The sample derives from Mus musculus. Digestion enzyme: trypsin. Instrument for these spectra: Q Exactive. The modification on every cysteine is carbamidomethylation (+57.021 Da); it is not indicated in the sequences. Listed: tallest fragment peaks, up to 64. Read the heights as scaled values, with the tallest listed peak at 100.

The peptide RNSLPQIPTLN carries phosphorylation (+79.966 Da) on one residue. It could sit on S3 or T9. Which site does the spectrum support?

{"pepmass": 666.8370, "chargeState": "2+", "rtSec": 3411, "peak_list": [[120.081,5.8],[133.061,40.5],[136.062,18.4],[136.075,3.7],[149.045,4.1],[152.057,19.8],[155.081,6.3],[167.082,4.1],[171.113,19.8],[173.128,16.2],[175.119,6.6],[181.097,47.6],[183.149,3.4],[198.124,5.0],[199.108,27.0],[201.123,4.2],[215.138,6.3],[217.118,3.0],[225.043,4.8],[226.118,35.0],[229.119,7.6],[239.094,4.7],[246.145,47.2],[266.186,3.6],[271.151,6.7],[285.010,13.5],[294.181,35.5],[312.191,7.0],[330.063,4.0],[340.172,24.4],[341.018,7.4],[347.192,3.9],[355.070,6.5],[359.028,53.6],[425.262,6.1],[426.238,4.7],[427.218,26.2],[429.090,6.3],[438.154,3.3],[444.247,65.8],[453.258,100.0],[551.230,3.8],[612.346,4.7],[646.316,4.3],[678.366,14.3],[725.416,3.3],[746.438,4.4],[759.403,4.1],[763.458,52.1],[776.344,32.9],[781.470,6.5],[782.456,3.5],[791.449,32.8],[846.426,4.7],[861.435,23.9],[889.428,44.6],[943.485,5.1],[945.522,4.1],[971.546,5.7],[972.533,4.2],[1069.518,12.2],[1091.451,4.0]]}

RNS[+79.9663]LPQIPTLN, with S3 as the site. y4+ at 444.247, b6+ at 776.344 and b7+ at 889.428 can be explained by S3 but not by T9.

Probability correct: 0.99
Ions assigned:
- y1+, 133.061
- PT-CO internal, 171.113
- PT-H2O internal, 181.097
- PQ-CO internal, 198.124
- PT internal, 199.108
- TL internal, 215.138
- PQ internal, 226.118
- y2-NH3+, 229.119
- y2+, 246.145
- b2+, 271.151
- IPT-H2O internal, 294.181
- IPT internal, 312.191
- b3-H3PO4+, 340.172
- y3+, 347.192
- y4-H2O+, 426.238
- y4-NH3+, 427.218
- b3+, 438.154
- y4+, 444.247
- b4-H3PO4+, 453.258
- b4+, 551.230
- b6-H3PO4+, 678.366
- b6+, 776.344
- b7-H3PO4+, 791.449
- a7+, 861.435
- b7+, 889.428
- b9-H2O+, 1069.518